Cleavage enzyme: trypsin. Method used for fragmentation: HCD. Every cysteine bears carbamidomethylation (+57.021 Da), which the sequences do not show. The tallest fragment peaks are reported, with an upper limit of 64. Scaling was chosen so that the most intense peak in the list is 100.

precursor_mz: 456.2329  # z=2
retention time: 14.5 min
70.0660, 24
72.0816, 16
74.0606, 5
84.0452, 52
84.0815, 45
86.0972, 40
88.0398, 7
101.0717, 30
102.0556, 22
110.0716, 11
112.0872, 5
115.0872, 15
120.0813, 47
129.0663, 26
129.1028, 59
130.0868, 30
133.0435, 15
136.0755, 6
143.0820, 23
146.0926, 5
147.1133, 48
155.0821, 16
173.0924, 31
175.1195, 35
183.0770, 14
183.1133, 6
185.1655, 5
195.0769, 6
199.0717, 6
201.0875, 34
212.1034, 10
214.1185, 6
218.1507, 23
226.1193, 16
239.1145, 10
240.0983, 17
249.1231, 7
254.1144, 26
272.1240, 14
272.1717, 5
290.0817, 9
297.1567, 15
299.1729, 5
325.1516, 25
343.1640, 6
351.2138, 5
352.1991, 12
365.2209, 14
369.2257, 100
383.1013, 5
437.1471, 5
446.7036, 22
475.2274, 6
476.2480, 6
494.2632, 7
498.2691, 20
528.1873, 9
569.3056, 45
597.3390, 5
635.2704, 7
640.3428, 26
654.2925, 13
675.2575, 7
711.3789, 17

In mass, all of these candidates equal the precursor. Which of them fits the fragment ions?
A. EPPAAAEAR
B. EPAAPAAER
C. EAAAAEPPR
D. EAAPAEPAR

Pick C, EAAAAEPPR. In terms of matched b and y ions, the counts are 1 for A, 1 for B, 10 for C and 5 for D.

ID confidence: 0.99
Peak labels: y1+ 175.1195; y2+ 272.1717; y3+ 369.2257; y4+ 498.2691; y5+ 569.3056; y6+ 640.3428; y7+ 711.3789; b2+ 201.0875; b3+ 272.1240; b4+ 343.1640; y3-H2O+ 351.2138; y3-NH3+ 352.1991; b2-H2O+ 183.0770; b3-H2O+ 254.1144; b4-H2O+ 325.1516; a1+ 102.0556; a2+ 173.0924; int. AAA 214.1185; imm P 70.0660; imm E-H2O 84.0452; imm R-NH3 112.0872